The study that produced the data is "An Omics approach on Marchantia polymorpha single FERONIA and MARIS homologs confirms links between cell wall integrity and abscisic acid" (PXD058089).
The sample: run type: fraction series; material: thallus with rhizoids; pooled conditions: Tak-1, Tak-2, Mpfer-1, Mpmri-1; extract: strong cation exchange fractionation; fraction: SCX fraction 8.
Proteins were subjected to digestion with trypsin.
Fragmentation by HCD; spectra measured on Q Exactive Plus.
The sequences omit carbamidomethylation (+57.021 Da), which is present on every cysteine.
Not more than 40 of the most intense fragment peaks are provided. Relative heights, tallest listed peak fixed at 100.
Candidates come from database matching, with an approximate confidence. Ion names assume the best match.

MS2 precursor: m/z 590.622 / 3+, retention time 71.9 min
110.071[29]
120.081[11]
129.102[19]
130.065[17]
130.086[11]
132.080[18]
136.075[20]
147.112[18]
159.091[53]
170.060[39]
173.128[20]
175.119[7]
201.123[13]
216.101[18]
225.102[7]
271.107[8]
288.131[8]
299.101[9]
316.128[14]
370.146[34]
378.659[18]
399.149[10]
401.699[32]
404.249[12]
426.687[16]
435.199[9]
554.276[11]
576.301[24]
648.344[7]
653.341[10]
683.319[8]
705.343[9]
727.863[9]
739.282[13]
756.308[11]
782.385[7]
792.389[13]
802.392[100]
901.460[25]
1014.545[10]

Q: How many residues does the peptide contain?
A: Length: 16 residues.

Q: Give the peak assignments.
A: 147.112 is y1 | 404.249 is y4 | 576.301 is y6 | 705.343 is y7 | 802.392 is y8 | 401.699 is y8++ | 901.460 is y9 | 1014.545 is y10 | 727.863 is y14++ | 792.389 is y15++ | 316.128 is b2 | 756.308 is b6 | 378.659 is b6++ | 435.199 is b7++ | 129.102 is y1-H2O | 130.086 is y1-NH3 | 288.131 is a2 | 399.149 is internal-PEGD | 110.071 is imm. H | 159.091 is imm. W

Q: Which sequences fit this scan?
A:
* WEATMHLVPEGDASVK, 0.99